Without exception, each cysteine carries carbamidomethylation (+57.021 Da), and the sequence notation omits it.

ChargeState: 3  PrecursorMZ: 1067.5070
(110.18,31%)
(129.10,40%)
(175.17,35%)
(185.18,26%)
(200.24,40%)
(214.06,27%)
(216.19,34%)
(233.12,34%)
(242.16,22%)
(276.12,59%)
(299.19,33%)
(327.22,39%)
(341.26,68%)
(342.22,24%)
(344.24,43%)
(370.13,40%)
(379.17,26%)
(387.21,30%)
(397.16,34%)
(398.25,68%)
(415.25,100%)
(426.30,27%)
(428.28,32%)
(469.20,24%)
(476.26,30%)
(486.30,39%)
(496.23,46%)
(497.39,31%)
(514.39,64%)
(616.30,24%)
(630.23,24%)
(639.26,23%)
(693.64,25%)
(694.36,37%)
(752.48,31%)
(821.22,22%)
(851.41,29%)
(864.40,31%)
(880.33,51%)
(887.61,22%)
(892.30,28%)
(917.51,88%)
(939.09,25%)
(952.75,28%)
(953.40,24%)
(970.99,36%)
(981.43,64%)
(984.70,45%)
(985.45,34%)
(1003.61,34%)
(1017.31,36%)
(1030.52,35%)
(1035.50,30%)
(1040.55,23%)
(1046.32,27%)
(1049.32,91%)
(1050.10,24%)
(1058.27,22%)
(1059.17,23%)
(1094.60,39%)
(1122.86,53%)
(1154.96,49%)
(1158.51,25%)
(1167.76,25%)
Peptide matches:
#1 SGAQAVCFAPDKPQADVINHLTGEAM[Oxidation]AETR [99%]
Modifications: oxidation on M26
Monoisotopic mass: 3199.5026 Da
Matched intensity: 40%
Bonds covered: 14 of 29
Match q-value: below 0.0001
Neutral mass: 3199.499 Da
Residues whose order the peaks leave open: S1-A3, C7-A9, P10-D11, K12-N19, G23-E24, A25-M26, A27-E28
Matched peaks: y1 (175.17), y2 (276.12), y4 (476.26), y6 (694.36), y8 (880.33), y9 (981.43), y10 (1094.60), y11 2+ (616.30), y19 2+ (1049.32), y21 2+ (1154.96), y26 3+ (953.40), b3 (216.19), b4 (344.24), b5 (415.25), b6 (514.39), b9 (892.30), b4-NH3 (327.22), b5-NH3 (398.25), y3-H2O or a5 (387.21), imm. H (110.18)

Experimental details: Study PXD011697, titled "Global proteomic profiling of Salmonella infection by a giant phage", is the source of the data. The sample: organism: Salmonella enterica serovar Typhimurium; material: cells; medium: M9CA medium with glucose. The proteins underwent trypsin digestion. Data were collected on Orbitrap Fusion Lumos. Fragment masses are of low resolution, good to about 0.5 m/z.